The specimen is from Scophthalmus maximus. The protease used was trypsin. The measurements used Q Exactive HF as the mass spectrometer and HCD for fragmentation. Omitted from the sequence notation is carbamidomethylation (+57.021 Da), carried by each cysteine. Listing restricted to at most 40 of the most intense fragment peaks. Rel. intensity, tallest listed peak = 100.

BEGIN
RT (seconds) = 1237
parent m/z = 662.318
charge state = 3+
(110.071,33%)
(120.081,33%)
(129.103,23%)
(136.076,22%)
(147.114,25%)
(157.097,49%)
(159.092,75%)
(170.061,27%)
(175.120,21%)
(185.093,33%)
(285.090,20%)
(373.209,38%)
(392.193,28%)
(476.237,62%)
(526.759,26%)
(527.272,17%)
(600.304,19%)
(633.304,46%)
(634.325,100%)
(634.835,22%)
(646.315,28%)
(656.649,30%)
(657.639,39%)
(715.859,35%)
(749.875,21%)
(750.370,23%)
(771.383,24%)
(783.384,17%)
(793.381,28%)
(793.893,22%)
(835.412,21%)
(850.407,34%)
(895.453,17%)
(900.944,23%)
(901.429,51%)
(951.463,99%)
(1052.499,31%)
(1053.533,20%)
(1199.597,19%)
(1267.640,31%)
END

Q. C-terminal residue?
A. Arginine, R.

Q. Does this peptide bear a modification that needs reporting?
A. No, none to report.

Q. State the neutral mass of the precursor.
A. Evaluating 3 × (m/z − 1.00728) gives 1983.932 Da.

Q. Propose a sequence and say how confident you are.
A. SPTNSGELFTPAHEENVR 99%

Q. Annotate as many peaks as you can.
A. 110.071: H immonium; 120.081: F immonium; 157.097: a2; 175.120: y1; 185.093: b2; 392.193: y6²⁺; 476.237: y8²⁺; 526.759: y9²⁺; 600.304: y10²⁺; 633.304: y17³⁺; 646.315: y5; 656.649: precursor-NH3³⁺; 749.875: y13²⁺; 750.370: y13²⁺+i; 783.384: y6; 793.381: y14²⁺; 850.407: y15²⁺; 900.944: y16²⁺; 951.463: y8; 1052.499: y9; 1199.597: y10